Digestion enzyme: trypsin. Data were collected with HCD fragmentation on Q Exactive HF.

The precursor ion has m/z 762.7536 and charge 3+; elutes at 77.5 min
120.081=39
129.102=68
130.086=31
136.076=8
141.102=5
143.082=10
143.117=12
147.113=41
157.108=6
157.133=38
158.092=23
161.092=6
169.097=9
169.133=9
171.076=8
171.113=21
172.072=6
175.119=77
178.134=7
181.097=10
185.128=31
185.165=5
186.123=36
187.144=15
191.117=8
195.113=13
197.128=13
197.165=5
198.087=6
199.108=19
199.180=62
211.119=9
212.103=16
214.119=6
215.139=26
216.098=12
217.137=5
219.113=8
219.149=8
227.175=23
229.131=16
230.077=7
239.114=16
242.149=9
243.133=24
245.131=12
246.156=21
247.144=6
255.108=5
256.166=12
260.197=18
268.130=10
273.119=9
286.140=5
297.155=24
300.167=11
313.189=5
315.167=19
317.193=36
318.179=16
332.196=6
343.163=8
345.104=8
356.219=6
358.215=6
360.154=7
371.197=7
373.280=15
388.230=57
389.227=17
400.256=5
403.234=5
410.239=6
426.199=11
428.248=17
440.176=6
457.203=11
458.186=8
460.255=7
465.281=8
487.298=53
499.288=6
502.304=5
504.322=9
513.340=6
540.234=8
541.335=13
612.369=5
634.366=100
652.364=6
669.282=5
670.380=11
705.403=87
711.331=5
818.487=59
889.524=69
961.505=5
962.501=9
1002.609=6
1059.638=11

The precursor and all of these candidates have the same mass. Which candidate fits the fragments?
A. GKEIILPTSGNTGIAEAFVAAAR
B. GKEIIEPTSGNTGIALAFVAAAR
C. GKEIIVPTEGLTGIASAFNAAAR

GKEIIEPTSGNTGIALAFVAAAR, listed as B.

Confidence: 99%
Ion assignments: [(175.119, "y1+"), (246.156, "y2+"), (317.193, "y3+"), (388.230, "y4+"), (487.298, "y5+"), (634.366, "y6+"), (705.403, "y7+"), (818.487, "y8+"), (889.524, "y9+"), (1002.609, "y10+"), (1059.638, "y11+"), (186.123, "b2+"), (315.167, "b3+"), (428.248, "b4+"), (541.335, "b5+"), (670.380, "b6+"), (157.108, "y1-H2O+"), (158.092, "y1-NH3+"), (229.131, "y2-NH3+"), (300.167, "y3-NH3+"), (169.097, "b2-NH3+"), (297.155, "b3-H2O+"), (410.239, "b4-H2O+"), (652.364, "b6-H2O+"), (400.256, "a4+"), (513.340, "a5+"), (143.082, "internal AA"), (143.117, "internal GI-CO"), (157.133, "internal IA-CO"), (171.113, "internal GI"), (172.072, "internal GN"), (181.097, "internal PT-H2O"), (185.128, "internal IA"), (191.117, "internal AF-CO"), (198.087, "internal NT-H2O"), (199.108, "internal PT"), (199.180, "internal II-CO"), (214.119, "internal AAA"), (215.139, "internal EI-CO"), (216.098, "internal NT"), (219.113, "internal AF"), (219.149, "internal FV-CO"), (227.175, "internal II"), (242.149, "internal GIA"), (243.133, "internal EI"), (247.144, "internal FV"), (255.108, "internal GNT-H2O"), (256.166, "internal ALA"), (268.130, "internal PTS-H2O"), (273.119, "internal GNT"), (286.140, "internal PTS"), (313.189, "internal VAAA"), (318.179, "internal AFV"), (332.196, "internal LAF"), (343.163, "internal PTSG"), (356.219, "internal EII"), (360.154, "internal TSGN"), (403.234, "internal ALAF"), (457.203, "internal PTSGN"), (120.081, "imm F")]